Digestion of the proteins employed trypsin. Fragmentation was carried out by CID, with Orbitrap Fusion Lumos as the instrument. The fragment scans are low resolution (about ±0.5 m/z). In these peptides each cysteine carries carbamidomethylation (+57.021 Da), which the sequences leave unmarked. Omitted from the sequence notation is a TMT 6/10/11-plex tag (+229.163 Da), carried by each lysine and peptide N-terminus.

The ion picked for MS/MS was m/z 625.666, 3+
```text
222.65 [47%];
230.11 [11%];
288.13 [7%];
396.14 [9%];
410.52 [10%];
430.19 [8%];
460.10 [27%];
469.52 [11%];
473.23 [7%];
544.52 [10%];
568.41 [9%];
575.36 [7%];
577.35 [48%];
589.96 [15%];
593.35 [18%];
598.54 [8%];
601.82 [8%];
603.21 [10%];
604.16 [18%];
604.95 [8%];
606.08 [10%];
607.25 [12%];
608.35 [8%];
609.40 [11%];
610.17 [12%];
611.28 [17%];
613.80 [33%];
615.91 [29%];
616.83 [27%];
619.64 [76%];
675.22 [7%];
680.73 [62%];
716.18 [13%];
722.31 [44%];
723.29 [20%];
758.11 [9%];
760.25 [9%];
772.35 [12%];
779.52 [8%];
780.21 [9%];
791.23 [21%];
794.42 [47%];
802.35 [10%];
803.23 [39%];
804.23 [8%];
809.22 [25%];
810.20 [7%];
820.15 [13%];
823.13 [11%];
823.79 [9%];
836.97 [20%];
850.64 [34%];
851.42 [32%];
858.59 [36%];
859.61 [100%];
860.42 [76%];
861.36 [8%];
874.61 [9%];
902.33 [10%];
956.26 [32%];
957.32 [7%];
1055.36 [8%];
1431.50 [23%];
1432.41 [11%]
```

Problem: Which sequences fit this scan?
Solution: SLYESFVSSSDRLR, 0.99

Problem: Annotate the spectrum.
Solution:
y2 +LR	288.13
y3^2+ +R	222.65
y7	820.15
y7^2+	410.52
y8^2+ +V	460.10
y10^2+ +SF	577.35
y13^2+ +LYE	780.21
b2 +SL	430.19
b3 +Y	593.35
b4 +E	722.31
b5 +S	809.22
b6 +F	956.26
b7 +V	1055.36
b11	1431.50
b12^2+ +R	794.42
b13^2+ +L	850.64
y8-NH3	902.33
b3-H2O	575.36
b5-H2O	791.23
b9-H2O^2+	606.08
b11^2+ or y6-NH3	716.18
parent-H2O^3+	619.64
b5 isotope	810.20
b6 isotope	957.32
b11 isotope	1432.41

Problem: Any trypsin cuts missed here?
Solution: The enzyme failed to cut after R12, giving a count of 1.

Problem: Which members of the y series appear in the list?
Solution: y2, y3, y7, y8, y10 and y13.